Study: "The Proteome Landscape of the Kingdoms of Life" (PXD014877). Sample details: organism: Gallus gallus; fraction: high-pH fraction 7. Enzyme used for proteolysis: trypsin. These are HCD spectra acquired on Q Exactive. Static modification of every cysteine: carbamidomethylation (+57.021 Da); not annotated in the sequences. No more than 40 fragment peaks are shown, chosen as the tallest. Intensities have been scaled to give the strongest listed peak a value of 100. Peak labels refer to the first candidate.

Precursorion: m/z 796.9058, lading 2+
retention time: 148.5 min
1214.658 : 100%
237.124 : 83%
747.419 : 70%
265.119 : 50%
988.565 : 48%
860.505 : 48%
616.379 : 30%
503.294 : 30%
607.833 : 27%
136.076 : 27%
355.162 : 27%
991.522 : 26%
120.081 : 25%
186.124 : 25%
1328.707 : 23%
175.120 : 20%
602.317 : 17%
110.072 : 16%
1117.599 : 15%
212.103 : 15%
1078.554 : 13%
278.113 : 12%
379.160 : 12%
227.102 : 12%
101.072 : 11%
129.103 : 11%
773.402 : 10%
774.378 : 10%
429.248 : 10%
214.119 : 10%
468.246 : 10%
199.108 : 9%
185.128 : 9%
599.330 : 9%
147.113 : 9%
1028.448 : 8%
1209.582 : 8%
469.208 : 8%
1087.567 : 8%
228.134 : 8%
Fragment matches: y1 +R 175.120, y5 503.294, y6 +L 616.379, y7 +M 747.419, y8 +I 860.505, y9 +Q 988.565, y10 +E 1117.599, y11 +P 1214.658, y11^2 607.833, y12 +N 1328.707, b2 +TY 265.119, b3 +N 379.160, a2 237.124, PE-28 internal 199.108, NP internal 212.103, PE internal 227.102, YN internal 278.113, PEQ internal 355.162, PEQI internal 468.246, NPEQ internal 469.208, Q immonium 101.072, Y immonium 136.076
Rank 1: TYNPEQIMLSAAVR, almost certain
PTMs: none; Precursor mass error: -3.6 ppm; Explained intensity: 75%; Precursor neutral mass: 1591.797 Da; Order not shown by the fragments: T1-Y2, S10-V13